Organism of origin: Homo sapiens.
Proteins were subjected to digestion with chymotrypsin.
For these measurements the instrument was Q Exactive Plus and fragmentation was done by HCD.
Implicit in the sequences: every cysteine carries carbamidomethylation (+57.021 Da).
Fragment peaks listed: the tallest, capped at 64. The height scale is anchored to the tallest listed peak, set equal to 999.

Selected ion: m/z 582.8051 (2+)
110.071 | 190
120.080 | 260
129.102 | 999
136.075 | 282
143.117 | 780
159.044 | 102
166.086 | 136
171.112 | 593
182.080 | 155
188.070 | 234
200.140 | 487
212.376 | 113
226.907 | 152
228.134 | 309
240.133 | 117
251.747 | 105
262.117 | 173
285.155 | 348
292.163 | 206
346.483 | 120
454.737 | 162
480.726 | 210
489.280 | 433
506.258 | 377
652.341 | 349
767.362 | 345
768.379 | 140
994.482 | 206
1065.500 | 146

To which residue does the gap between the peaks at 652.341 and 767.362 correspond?
The interval measures 115.021 and matches aspartate (D), residue mass 115.027.

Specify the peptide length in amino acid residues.
It has 10 residues.

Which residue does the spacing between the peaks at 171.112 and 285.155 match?
The peaks are 114.043 apart, matching asparagine (N) with residue mass 114.043.

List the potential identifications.
VANLDYKVGW - 0.99

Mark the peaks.
136.075 is immonium Y, 143.117 is a2, 171.112 is b2, 200.140 is int NL-CO, 228.134 is int NL, 262.117 is y2, 285.155 is b3, 292.163 is int YK, 489.280 is y4, 506.258 is int DYKV, 652.341 is y5, 767.362 is y6, 994.482 is y8

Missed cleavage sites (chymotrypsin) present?
2, located after L4 and Y6.